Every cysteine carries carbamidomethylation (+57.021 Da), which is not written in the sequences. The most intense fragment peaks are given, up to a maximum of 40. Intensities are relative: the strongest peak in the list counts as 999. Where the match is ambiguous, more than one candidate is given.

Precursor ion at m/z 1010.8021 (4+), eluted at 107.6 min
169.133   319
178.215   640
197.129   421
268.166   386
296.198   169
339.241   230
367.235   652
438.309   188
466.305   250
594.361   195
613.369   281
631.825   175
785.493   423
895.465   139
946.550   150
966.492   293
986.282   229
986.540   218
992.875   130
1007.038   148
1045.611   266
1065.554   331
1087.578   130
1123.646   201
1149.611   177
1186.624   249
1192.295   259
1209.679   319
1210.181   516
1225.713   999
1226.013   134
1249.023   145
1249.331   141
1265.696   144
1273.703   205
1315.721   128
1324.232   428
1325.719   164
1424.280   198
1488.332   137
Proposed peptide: VPVAVQGEDAVQSLTQGDGVAKLSINTHPSQKPLSITVR, 90%
Modifications: none; Elemental formula: C175H295N51O58; Theoretical neutral mass: 4039.1702 Da; Precursor mass error: +2.2 ppm; Cleavages seen: 17 of 38; Measured neutral mass: 4039.179 Da
Peak assignments: 169.133 [a2], 197.129 [b2], 268.166 [internal-PVA], 296.198 [b3], 339.241 [a4], 367.235 [b4], 438.309 [a5], 466.305 [b5], 594.361 [b6], 613.369 [y11²⁺], 785.493 [y7], 895.465 [b9], 966.492 [b10], 1045.611 [y19²⁺], 1065.554 [b11], 1087.578 [y31³⁺], 1123.646 [y21²⁺], 1149.611 [y33³⁺], 1192.295 [y34³⁺], 1209.679 [y23²⁺], 1210.181 [y23²⁺+i], 1225.713 [y11], 1249.023 [y36³⁺], 1273.703 [y24²⁺], 1315.721 [y25-NH3²⁺], 1324.232 [y25²⁺], 1424.280 [y27²⁺], 1488.332 [y28²⁺]

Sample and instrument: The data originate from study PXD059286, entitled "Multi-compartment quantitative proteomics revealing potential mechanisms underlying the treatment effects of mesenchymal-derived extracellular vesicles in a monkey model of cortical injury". The sample originates from Macaca mulatta. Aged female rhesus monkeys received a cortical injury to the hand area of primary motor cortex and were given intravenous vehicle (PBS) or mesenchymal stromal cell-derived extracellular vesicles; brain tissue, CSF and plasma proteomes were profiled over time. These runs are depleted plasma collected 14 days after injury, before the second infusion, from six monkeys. The sample: material: depleted plasma; health: cortical injury of primary motor cortex; time: 14 days after injury (before second infusion). Digestion enzyme: trypsin. Which instrument and fragmentation? Orbitrap Fusion Lumos and HCD.